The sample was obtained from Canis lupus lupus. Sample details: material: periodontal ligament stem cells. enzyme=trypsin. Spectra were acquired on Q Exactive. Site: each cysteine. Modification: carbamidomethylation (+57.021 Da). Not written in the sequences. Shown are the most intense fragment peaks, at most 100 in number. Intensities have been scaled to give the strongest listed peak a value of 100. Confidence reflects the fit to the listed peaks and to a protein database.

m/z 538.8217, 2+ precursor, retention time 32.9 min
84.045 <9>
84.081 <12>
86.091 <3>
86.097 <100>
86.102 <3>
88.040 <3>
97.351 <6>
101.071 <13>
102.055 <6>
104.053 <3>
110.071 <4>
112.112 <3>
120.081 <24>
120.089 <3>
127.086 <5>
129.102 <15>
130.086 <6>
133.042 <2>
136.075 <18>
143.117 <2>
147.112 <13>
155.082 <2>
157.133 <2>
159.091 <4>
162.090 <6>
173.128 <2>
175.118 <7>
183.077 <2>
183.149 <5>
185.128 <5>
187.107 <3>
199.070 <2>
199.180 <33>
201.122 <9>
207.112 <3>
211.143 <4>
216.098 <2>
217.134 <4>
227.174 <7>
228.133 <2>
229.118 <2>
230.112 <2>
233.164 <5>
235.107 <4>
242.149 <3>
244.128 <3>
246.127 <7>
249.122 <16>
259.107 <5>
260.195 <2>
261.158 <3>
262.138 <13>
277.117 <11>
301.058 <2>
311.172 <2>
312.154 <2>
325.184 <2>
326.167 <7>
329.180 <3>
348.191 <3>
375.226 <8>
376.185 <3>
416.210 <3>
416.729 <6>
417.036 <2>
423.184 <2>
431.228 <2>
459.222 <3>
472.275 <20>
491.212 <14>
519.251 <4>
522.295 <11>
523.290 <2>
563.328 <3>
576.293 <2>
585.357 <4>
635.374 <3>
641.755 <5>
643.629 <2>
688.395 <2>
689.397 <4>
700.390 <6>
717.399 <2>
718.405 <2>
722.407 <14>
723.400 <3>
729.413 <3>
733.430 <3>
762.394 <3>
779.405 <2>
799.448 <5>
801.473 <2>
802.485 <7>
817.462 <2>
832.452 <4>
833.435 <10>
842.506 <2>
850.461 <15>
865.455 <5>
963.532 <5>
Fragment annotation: 147.112 is y1 +K, 262.138 is y2 +D, 375.226 is y3 +L, 522.295 is y4 +F, 635.374 is y5 +L, 722.407 is y6 +S, 850.461 is y7 +Q, 963.532 is y8 +L, 227.174 is b2 +LL, 129.102 is y1-H2O, 130.086 is y1-NH3, 244.128 is y2-H2O, 832.452 is y7-H2O, 833.435 is y7-NH3, 416.729 is y7-H2O 2+, 199.180 is a2, 173.128 is SL-CO internal, 201.122 is SL internal, 216.098 is QS internal, 229.118 is LD internal, 233.164 is LF-CO internal, 242.149 is LQ internal, 261.158 is LF internal, 311.172 is LQS-H2O internal, 329.180 is LQS internal, 348.191 is SLF internal, 376.185 is FLD internal, 84.045 is imm(Q-NH3), 84.081 is imm(K-NH3), 86.097 is imm(L/I), 88.040 is imm(D), 101.071 is imm(Q), 120.081 is imm(F)
Top hit: LLQSLFLDK - 99%
Mods: none | Calculated monoisotopic mass: 1075.6277 Da | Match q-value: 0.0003